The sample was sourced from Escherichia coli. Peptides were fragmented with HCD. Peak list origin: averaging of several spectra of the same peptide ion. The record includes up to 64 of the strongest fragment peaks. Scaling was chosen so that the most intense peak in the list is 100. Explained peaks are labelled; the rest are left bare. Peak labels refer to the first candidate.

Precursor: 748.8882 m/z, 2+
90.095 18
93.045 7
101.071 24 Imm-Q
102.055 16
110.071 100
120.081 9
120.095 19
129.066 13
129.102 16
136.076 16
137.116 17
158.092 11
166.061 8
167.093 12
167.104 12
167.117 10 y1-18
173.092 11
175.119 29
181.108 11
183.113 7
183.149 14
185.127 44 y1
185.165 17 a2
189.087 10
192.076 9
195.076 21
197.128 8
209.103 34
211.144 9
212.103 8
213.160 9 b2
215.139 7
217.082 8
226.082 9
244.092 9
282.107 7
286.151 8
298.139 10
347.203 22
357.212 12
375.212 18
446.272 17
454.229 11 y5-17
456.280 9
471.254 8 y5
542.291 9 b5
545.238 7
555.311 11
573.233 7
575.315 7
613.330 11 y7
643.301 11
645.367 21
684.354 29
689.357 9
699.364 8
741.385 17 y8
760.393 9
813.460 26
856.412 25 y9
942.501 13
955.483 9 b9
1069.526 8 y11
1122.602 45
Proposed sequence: LVNTNVDQAAAASGR[Label:13C(6)15N(4)], 0.99
PTMs: a heavy SILAC label on R15 | Formula: C54[13C]6H103N17[15N]4O23 | Cleavages seen: 9 of 14 | Organism: Escherichia coli | Order not shown by the fragments: L1-V2, N3-T4, A11-G14